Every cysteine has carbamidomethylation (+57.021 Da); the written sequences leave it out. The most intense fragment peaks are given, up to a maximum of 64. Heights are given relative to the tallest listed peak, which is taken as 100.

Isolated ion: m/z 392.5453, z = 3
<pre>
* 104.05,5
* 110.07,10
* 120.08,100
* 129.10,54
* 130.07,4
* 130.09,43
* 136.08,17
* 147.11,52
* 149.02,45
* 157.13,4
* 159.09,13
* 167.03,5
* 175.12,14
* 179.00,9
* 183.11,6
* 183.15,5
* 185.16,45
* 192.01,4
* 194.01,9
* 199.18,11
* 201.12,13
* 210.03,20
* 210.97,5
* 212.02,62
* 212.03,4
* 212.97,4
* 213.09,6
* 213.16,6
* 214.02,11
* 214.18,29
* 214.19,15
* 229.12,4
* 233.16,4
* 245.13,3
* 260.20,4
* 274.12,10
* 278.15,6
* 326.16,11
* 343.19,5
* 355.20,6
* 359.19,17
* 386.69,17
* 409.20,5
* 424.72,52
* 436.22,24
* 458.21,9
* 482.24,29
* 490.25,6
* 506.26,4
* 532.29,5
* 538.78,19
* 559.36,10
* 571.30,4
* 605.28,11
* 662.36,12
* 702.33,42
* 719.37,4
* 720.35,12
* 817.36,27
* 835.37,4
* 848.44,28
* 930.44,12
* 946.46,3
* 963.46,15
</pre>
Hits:
* VLDWRFPDK | very high
Mods: none
Intensity explained: 52%
Cleavages seen: 7 of 8
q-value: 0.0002
Labelled peaks: [(120.08, "Imm-F"), (129.10, "y1-H2O"), (130.09, "y1-NH3"), (147.11, "y1"), (159.09, "Imm-W"), (185.16, "a2"), (201.12, "int. LD-CO"), (213.09, "int. PD"), (213.16, "b2"), (229.12, "int. LD"), (245.13, "int. FP"), (343.19, "int. WR"), (359.19, "y3"), (424.72, "y6++"), (458.21, "int. DWR"), (482.24, "y7++"), (490.25, "int. WRF"), (506.26, "y4"), (538.78, "y8++"), (571.30, "int. LDWR"), (605.28, "int. DWRF"), (662.36, "y5"), (848.44, "y6"), (963.46, "y7")]

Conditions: Recorded for this sample: organism: microbial mat metagenome (Epsilon- and Gammaproteobacteria); material: filamentous microbial biofilm; setting: shallow-water marine gas vent, about 3 m depth; extract: total protein, Laemmli buffer and urea, in-gel trypsin digest; method: label-free nanoLC-MS/MS, C18, Q Exactive HF, data-dependent acquisition. Peptides were produced with trypsin as the protease.